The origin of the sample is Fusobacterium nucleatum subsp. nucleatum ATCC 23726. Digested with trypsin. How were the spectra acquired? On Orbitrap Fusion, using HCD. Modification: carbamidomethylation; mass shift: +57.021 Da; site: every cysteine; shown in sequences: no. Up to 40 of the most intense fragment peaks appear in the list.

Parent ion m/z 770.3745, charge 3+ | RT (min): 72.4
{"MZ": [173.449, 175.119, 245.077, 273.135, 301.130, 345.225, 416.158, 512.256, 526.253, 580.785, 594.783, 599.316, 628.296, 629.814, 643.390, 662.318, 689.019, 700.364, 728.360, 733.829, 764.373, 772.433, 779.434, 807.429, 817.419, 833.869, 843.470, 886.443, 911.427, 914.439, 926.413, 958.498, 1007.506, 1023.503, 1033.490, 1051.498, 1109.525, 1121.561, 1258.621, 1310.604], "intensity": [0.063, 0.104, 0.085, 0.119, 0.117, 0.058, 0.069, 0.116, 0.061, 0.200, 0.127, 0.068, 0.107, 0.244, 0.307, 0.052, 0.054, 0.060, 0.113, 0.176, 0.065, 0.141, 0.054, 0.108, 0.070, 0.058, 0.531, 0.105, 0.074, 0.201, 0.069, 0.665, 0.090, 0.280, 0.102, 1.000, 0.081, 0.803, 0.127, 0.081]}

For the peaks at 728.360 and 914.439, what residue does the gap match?
gap=186.079; residue=tryptophan (W); residue mass=186.079

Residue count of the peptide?
19 amino acid residues.

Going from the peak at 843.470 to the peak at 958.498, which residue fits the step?
Gap 115.028: aspartate (D), residue mass 115.027.

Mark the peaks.
mz,ion
175.12,y1
245.08,b2
273.14,int(HY-28)
301.13,int(HY)
345.23,y3
416.16,int(HYD)
526.25,b8^2
594.78,b9^2
599.32,b5
629.81,y11^2
643.39,y6
689.02,y17^3
700.36,a6
728.36,b6
733.83,b11^2
764.37,prec-18^3
772.43,y7
833.87,b13^2
843.47,y8
886.44,a7
914.44,b7
926.41,b15^2
958.50,y9
1023.50,a8
1033.49,b8-18
1051.50,b8
1121.56,y10
1258.62,y11

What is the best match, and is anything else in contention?
* EDVVREWHHYDAEGQILGR	99%